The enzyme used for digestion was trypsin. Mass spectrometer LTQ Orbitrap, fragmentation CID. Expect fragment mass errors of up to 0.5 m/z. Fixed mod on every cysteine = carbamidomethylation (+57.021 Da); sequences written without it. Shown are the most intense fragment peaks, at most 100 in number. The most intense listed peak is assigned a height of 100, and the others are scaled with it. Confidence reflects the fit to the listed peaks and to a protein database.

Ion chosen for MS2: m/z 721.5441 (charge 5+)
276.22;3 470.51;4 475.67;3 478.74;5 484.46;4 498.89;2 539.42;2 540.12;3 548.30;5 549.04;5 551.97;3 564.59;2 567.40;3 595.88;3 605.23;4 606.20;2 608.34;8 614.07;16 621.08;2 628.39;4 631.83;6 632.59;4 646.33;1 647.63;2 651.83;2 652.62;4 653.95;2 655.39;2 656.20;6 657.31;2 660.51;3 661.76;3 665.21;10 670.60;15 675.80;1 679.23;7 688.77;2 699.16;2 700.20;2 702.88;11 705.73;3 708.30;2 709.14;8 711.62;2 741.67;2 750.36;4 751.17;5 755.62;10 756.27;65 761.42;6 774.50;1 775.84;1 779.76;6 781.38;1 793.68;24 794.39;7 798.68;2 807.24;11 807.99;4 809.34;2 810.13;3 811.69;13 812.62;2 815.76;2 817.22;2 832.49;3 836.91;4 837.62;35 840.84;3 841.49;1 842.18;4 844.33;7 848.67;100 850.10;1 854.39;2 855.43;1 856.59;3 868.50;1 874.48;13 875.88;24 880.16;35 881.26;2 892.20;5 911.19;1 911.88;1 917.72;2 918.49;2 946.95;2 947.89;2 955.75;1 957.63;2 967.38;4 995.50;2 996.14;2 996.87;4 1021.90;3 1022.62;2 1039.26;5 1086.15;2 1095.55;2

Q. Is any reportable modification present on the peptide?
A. Yes. To be listed: oxidation on M3.

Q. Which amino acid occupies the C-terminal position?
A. Lysine [K].

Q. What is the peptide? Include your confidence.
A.
* DVM(+15.99)QNHLLQMLCLVAMEKPASTNSDDVRDEK | good, 95%

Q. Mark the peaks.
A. y(2)+ at 276.22, y(6)+ at 761.42, y(21)+++ at 793.68, y(23)+++ at 880.16, b(7)+ at 854.39, b(8)+ at 967.38, b(9)+ at 1095.55, b(10)++ at 614.07, b(11)++ at 670.60, b(13)++ at 807.24, y(5)-H2O+ at 628.39, b(7)+ isotope at 855.43

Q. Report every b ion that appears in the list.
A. b7, b8, b9, b10, b11 and b13.